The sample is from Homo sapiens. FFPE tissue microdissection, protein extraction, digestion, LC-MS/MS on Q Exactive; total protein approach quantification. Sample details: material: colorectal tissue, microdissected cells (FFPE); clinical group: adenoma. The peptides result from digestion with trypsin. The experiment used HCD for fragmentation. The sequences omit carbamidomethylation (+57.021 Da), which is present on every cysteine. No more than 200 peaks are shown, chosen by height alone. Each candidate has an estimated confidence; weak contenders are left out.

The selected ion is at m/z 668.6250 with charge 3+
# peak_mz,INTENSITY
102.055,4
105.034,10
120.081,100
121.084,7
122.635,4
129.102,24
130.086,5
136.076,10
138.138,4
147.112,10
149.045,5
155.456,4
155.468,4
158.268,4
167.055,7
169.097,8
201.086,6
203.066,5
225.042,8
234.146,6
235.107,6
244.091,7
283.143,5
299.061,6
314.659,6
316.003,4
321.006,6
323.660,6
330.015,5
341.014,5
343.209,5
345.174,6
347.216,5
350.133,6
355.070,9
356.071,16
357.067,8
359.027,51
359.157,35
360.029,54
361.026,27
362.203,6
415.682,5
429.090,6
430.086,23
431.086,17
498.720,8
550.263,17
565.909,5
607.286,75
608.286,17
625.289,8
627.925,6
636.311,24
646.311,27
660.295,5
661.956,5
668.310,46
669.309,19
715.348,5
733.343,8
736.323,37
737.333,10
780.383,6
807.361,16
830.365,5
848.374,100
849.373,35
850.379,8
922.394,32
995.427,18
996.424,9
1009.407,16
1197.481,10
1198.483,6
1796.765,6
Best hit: RVSSSESDFSDAEGGMQSK (secure, 99%)
Modified residues: none; Calculated mass: 2002.8538 Da; Error: -0.3 ppm; Intensity explained: 57%; Bond coverage: 13 of 18; Protein: HEAT repeat-containing protein 6 (HEATR6, Q6AI08); Residues: 393-411; Precursor neutral mass: 2002.853 Da; Residues the ladder does not order: R1-S3, S4-E6, G15-M16
Fragment matches: 147.112: y1, 234.146: y2, 362.203: y3, 550.263: y5, 607.286: y6, 736.323: y7, 807.361: y8, 922.394: y9, 1009.407: y10, 343.209: b3, 646.311: b6, 323.660: b6^2+, 733.343: b7, 848.374: b8, 995.427: b9, 1197.481: b11, 129.102: y1-H2O, 130.086: y1-NH3, 345.174: y3-NH3, 120.081: b2-NH3^2+, 314.659: b6-H2O^2+, 715.348: b7-H2O, 830.365: b8-H2O, 415.682: b8-H2O^2+, 201.086: internal AE, 203.066: internal SD, 235.107: internal FS, 244.091: internal EGG, 350.133: internal SDF, 102.055: immonium E, 608.286: y6 iso1, 737.333: y7 iso1, 849.373: b8 iso1, 850.379: b8 iso2, 996.424: b9 iso1, 1198.483: b11 iso1